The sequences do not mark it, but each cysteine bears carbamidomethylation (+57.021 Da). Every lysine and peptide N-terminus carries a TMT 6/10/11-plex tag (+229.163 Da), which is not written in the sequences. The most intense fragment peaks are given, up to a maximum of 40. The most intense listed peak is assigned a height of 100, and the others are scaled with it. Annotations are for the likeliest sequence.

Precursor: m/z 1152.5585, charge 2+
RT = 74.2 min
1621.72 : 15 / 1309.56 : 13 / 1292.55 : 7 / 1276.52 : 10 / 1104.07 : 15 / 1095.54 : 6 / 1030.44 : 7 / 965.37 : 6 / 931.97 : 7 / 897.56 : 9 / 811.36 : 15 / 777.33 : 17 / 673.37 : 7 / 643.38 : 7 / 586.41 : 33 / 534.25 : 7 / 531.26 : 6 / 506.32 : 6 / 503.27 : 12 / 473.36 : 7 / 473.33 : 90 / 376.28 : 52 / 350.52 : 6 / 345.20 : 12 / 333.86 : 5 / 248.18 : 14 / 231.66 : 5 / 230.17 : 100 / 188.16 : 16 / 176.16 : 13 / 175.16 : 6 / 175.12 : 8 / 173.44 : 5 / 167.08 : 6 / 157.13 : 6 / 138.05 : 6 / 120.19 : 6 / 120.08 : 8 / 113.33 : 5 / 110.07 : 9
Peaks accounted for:
- 376.28: y1
- 473.33: y2
- 586.41: y3
- 345.20: b1
- 531.26: b3
- 777.33: b5
- 1309.56: b9
- 897.56: y6-H3PO4
- 1030.44: b7-NH3
- 1292.55: b9-NH3
- 503.27: a3
- 120.08: F immonium
- 230.17: intact tag
Top candidate: DGEMDRNFDT(ph)LDLPK (0.99)
Chemical formula: C90[13C]8H157N22[15N]2O35PS | Precursor error: +4.9 ppm | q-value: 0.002 | Source protein: Splicing regulator ARVCF (ARVCF, O00192) | Residues: 633-647 | Precursor neutral mass: 2303.102 Da | Stretches of unproven order: G2-E3, M4-D5, R6-D9, T10-D12

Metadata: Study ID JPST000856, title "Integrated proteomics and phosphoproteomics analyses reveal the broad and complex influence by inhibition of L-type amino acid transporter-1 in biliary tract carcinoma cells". Species: Homo sapiens. Conditions of this sample: strain: KKU-213; material: biliary tract cancer cells; extract: IMAC phosphopeptide enrichment. Digested with trypsin. Spectra were acquired on Q Exactive.